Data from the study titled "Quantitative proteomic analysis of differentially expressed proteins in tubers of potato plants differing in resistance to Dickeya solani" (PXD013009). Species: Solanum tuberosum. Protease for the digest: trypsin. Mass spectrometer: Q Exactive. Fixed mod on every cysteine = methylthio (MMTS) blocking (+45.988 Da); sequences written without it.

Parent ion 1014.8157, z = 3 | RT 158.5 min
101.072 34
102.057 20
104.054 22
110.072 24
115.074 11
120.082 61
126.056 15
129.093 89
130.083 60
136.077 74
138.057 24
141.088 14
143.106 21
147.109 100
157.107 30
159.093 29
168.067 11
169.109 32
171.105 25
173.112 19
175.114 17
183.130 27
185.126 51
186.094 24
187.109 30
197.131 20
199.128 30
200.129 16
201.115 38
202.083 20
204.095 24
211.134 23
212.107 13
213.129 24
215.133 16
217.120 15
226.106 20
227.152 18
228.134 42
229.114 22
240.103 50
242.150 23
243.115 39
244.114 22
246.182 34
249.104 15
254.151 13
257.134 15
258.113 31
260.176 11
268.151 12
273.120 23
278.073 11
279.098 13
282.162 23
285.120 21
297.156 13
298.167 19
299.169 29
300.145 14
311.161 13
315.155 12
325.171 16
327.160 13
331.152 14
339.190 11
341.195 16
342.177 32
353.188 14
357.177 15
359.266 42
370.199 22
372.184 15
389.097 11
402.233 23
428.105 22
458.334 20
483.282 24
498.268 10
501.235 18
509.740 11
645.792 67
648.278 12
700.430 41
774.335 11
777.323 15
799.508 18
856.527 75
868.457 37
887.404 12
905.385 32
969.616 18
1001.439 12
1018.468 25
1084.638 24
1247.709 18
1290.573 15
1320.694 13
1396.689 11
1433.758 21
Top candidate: MPTGNFEQISNAVEQCYDLGVNQVLVK (99%)
Modified residues: only the fixed ones
Chemical formula: C131H208N34O43S3
Explained intensity: 27%
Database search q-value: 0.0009
Order not shown by the fragments: M1-F6, S10-A12, V13-Q15, N22-Q23, V26-K27
Assigned peaks: 101.072 immonium Q, 104.054 immonium M, 120.082 immonium F, 136.077 immonium Y, 246.182 y2+, 273.120 internal TGN, 342.177 internal VNQ, 357.177 internal VEQ, 359.266 y3+, 458.334 y4+, 648.278 b6+, 700.430 y6+, 777.323 b7+, 799.508 y7+, 856.527 y8+, 905.385 b8+, 969.616 y9+, 1001.439 b9-NH3+, 1018.468 b9+, 1084.638 y10+, 1247.709 y11+, 1290.573 b12+, 1396.689 y12+